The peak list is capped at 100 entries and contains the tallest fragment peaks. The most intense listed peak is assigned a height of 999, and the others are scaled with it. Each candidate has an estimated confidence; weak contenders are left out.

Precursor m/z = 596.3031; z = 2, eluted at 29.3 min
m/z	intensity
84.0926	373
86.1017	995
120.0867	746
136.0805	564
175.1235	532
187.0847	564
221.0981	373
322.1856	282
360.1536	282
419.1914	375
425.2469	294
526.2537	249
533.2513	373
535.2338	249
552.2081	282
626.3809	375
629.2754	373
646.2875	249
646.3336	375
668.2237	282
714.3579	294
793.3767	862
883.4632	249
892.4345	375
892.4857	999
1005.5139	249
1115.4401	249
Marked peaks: y1+ at 175.12; y3+ at 419.19; y4+ at 533.25; y5+ at 646.33; y6+ at 793.38; y7+ at 892.43; y8+ at 1005.51; y5-NH3+ at 629.28
Proposed peptide: GEIVFINEDR - almost certain, 99%
Mass error: -1.3 ppm | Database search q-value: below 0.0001 | Protein: Putative pre-16S rRNA nuclease (HP_0334, O25101) | Protein positions: 79-88 | Order not fixed by the main ion series: G1-E2, E8-D9

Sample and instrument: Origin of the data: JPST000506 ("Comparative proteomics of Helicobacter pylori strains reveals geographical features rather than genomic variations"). Sample conditions: organism: Helicobacter pylori. For digestion, trypsin was used.